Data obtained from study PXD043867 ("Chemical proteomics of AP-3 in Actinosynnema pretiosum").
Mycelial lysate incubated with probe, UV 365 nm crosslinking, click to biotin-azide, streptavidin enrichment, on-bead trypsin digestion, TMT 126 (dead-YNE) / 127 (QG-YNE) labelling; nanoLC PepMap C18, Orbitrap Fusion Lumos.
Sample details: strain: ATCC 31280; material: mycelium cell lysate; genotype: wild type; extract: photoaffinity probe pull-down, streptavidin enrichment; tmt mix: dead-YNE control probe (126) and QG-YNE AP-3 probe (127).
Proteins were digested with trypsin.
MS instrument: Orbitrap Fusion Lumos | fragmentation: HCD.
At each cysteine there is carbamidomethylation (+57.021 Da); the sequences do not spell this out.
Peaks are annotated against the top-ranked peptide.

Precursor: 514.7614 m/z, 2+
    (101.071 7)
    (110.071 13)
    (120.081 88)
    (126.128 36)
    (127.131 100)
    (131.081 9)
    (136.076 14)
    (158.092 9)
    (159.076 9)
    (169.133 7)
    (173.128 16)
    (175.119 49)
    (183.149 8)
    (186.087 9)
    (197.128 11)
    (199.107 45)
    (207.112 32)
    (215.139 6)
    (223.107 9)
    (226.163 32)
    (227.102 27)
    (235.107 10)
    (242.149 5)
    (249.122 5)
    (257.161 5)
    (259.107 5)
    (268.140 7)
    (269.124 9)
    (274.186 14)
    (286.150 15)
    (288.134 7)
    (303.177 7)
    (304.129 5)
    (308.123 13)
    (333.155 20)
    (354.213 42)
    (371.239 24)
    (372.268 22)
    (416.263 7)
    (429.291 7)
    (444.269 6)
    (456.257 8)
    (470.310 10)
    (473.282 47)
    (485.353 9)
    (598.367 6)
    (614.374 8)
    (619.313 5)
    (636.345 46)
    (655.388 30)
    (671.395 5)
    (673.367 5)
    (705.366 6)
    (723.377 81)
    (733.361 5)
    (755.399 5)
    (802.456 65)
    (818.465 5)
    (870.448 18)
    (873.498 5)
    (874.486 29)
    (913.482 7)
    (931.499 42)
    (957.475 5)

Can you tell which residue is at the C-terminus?
R (arginine).

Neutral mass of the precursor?
Using (m/z − 1.00728) × 2, the mass is 1027.508 Da.

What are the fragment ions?
101.071 → immonium Q
120.081 → immonium F
131.081 → a2
136.076 → immonium Y
158.092 → y1-NH3
159.076 → b2
175.119 → y1
286.150 → y2-NH3
288.134 → b3-H2O
303.177 → y2
308.123 → internal SYG
416.263 → y3
456.257 → y4-NH3
473.282 → y4
619.313 → y5-NH3
636.345 → y5
705.366 → y6-H2O
723.377 → y6
870.448 → y7
957.475 → y8

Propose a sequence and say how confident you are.
ASFSYGLQR
Reliability: confident
Alternatives: none close

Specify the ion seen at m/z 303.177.
m/z 303.177 is identified as y2, representing the last 2 residues (QR), charge 1+.

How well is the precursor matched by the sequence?
Calculated m/z: 514.7616; error: -0.4 ppm.

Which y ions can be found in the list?
y1, y2, y3, y4, y5, y6, y7 and y8.